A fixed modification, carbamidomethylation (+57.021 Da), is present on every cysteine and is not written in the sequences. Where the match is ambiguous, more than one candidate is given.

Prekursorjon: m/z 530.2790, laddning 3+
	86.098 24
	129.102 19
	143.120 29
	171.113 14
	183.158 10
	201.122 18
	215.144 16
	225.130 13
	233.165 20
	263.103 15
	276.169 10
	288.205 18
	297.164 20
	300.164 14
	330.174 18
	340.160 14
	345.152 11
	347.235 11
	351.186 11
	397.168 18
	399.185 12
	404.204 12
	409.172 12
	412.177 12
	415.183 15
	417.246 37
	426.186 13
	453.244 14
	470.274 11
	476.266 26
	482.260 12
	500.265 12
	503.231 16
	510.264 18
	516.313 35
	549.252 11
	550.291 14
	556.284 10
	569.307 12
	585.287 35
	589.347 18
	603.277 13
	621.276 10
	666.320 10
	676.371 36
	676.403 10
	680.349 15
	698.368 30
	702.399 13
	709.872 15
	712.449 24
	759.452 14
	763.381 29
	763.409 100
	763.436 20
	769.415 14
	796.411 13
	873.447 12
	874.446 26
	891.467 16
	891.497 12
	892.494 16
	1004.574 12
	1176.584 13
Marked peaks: 347.235 y(3) +SIK | 476.266 y(4) +E | 589.347 y(5) +I | 763.409 y(7) +SS | 891.467 y(8) +Q | 1004.574 y(9) +I | 709.872 y(13)++ | 171.113 b(2) +GI | 585.287 b(6) | 698.368 b(7) +I | 129.102 y(1)-H2O | 874.446 y(8)-NH3 | 680.349 b(7)-H2O | 143.120 a(2) | 415.183 internal ELGD | 86.098 Imm-L/I
Candidate sequences:
- GIELGDIQSSIESIK 0.99
PTMs: none
Calculated mass: 1587.8356 Da
Precursor error: -12.8 ppm
Bond coverage: 7 of 14
Protein match: Oxysterol-binding protein-related protein 8 (OSBPL8, Q9BZF1)
Location: 824-838
Taxon: Homo sapiens
Neutral mass: 1587.815 Da
Residues the ladder does not order: G1-I2, E3-D6, S13-K15

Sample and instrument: Sample origin: Homo sapiens. Conditions of this sample: strain: 201B7 induced pluripotent stem cell line (passage 32); material: cell lysate tryptic digest. enzyme=trypsin. The instrument used was TripleTOF 5600.